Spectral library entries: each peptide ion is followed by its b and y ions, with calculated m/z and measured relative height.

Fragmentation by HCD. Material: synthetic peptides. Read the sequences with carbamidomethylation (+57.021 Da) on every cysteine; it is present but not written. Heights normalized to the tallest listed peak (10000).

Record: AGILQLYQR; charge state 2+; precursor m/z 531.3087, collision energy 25
    129.066 | 200 (b2)
    175.119 | 1400 (y1)
    242.150 | 9199 (b3)
    303.178 | 1500 (y2)
    354.195 | 400 (y5++)
    355.234 | 2900 (b4)
    410.737 | 3501 (y6++)
    466.241 | 5200 (y3)
    467.279 | 1100 (y7++)
    483.293 | 1400 (b5)
    495.790 | 400 (y8++)
    579.325 | 6802 (y4)
    596.377 | 1000 (b6)
    707.383 | 10000 (y5)
    759.440 | 300 (b7)
    820.468 | 6201 (y6)
    887.499 | 200 (b8)
    933.552 | 200 (y7)
    990.573 | 200 (y8)

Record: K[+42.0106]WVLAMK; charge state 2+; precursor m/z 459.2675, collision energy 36
    147.113 | 9902 (y1)
    278.153 | 9302 (y2)
    349.190 | 10000 (y3)
    357.192 | 7900 (b2)
    456.261 | 5000 (b3)
    462.274 | 7500 (y4)
    561.343 | 8301 (y5)
    569.345 | 800 (b4)
    640.382 | 800 (b5)
    747.422 | 4600 (y6)

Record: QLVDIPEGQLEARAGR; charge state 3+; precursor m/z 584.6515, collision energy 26
    242.150 | 700 (b2)
    341.218 | 300 (b3)
    456.245 | 200 (b4)
    479.265 | 500 (y9++)
    543.786 | 200 (y10++)
    569.329 | 100 (b5)
    592.313 | 10000 (y11++)
    648.855 | 2000 (y12++)
    706.368 | 2900 (y13++)
    755.902 | 3301 (y14++)
    812.444 | 300 (y15++)